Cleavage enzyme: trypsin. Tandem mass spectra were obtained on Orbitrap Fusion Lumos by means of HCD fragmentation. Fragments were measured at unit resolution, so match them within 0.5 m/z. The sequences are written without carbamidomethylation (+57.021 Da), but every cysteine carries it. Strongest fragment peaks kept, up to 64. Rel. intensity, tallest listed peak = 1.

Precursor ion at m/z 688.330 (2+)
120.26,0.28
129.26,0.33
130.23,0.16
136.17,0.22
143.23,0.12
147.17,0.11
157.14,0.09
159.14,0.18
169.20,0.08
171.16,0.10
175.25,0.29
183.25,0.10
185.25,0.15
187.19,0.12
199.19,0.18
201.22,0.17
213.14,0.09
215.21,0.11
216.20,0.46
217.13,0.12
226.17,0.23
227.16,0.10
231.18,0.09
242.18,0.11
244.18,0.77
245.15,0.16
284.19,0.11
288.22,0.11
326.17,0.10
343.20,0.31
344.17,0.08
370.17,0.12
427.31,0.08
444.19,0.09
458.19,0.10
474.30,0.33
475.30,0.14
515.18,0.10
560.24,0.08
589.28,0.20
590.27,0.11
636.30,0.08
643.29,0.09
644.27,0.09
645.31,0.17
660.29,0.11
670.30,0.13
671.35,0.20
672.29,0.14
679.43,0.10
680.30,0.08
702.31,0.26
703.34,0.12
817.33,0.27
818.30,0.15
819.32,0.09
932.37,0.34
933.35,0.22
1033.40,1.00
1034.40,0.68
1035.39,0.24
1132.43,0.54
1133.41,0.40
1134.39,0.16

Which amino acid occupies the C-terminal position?
R = arginine.

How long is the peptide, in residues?
11 residues long.

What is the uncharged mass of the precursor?
1374.645 Da; that is (m/z − 1.00728) times 2.

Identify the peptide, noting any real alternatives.
NEVTDDIDWIR (confidence 99%)

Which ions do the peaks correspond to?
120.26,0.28 unknown
129.26,0.33 unknown
130.23,0.16 unknown
136.17,0.22 unknown
143.23,0.12 unknown
147.17,0.11 unknown
157.14,0.09 y1-H2O
159.14,0.18 imm W
169.20,0.08 unknown
171.16,0.10 unknown
175.25,0.29 y1
183.25,0.10 unknown
185.25,0.15 unknown
187.19,0.12 unknown
199.19,0.18 unknown
201.22,0.17 unknown
213.14,0.09 unknown
215.21,0.11 unknown
216.20,0.46 a2
217.13,0.12 unknown
226.17,0.23 b2-H2O
227.16,0.10 unknown
231.18,0.09 unknown
242.18,0.11 unknown
244.18,0.77 b2
245.15,0.16 unknown
284.19,0.11 unknown
288.22,0.11 y2
326.17,0.10 b3-NH3
343.20,0.31 b3
344.17,0.08 unknown
370.17,0.12 unknown
427.31,0.08 unknown
444.19,0.09 b4
458.19,0.10 unknown
474.30,0.33 y3
475.30,0.14 y3 M+1
515.18,0.10 unknown
560.24,0.08 unknown
589.28,0.20 y4
590.27,0.11 unknown
636.30,0.08 unknown
643.29,0.09 unknown
644.27,0.09 unknown
645.31,0.17 unknown
660.29,0.11 unknown
670.30,0.13 unknown
671.35,0.20 unknown
672.29,0.14 unknown
679.43,0.10 precursor-H2O++
680.30,0.08 unknown
702.31,0.26 y5
703.34,0.12 y5 M+1
817.33,0.27 y6
818.30,0.15 y6 M+1
819.32,0.09 unknown
932.37,0.34 y7
933.35,0.22 y7 M+1
1033.40,1.00 y8
1034.40,0.68 y8 M+1
1035.39,0.24 unknown
1132.43,0.54 y9
1133.41,0.40 y9 M+1
1134.39,0.16 unknown

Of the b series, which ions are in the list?
b2, b3 and b4.

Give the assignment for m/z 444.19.
The ion observed at m/z 444.19 is b4. It represents the first 4 residues (NEVT), charge 1+.

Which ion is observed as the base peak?
At m/z 1033.40: y8, corresponding to the last 8 residues (TDDIDWIR), charge 1+.

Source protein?
MAM domain-containing protein (A0A913XHK4), residues 1395 to 1405.